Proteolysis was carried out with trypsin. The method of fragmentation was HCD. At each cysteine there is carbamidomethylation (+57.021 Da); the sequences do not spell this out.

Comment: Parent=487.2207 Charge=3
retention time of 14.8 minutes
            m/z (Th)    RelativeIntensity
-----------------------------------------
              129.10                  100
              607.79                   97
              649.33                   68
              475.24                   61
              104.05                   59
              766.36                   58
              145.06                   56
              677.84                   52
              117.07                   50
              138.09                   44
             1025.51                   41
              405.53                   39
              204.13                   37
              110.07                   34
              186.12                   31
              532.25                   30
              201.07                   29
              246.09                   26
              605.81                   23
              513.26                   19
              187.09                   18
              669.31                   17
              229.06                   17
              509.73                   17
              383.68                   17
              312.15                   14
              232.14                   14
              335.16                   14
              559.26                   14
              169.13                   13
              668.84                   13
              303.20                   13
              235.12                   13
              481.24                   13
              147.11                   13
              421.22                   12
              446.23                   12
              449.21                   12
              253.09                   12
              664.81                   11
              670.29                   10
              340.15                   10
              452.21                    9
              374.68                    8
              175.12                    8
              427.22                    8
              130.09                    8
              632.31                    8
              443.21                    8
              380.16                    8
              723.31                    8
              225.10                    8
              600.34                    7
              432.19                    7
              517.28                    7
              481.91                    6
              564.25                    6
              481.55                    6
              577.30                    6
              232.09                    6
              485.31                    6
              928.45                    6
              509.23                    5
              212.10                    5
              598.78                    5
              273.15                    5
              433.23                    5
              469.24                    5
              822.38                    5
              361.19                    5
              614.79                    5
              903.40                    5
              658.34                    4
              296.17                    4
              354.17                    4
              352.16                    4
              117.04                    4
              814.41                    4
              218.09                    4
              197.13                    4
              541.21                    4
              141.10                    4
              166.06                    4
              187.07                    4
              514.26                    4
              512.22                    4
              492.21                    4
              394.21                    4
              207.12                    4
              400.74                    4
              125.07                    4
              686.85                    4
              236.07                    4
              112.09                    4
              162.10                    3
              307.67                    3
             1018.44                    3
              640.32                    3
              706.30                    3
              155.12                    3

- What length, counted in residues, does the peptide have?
  14 amino acid residues.

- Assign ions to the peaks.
  M immonium (104.05), H immonium (110.07), R-NH3 immonium (112.09), y1 (175.12), a2 (218.09), b2-NH3 (229.06), y2 (232.14), b2 (246.09), PVD internal (312.15), y7^2 (335.16), VDH internal (352.16), y8-H2O^2 (374.68), y8^2 (383.68), y12^3 (405.53), y9-H2O^2 (443.21), PVDH internal (449.21), y9^2 (452.21), p-NH3^3 (481.55), y10^2 (509.73), y6 (532.25), y11^2 (559.26), y12-H2O^2 (598.78), y12^2 (607.79), y13^2 (664.81), y7 (669.31), y8 (766.36), y10 (1018.44)

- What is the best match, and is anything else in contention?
  MNPVDHPHGGGEGR
Confidence: 99%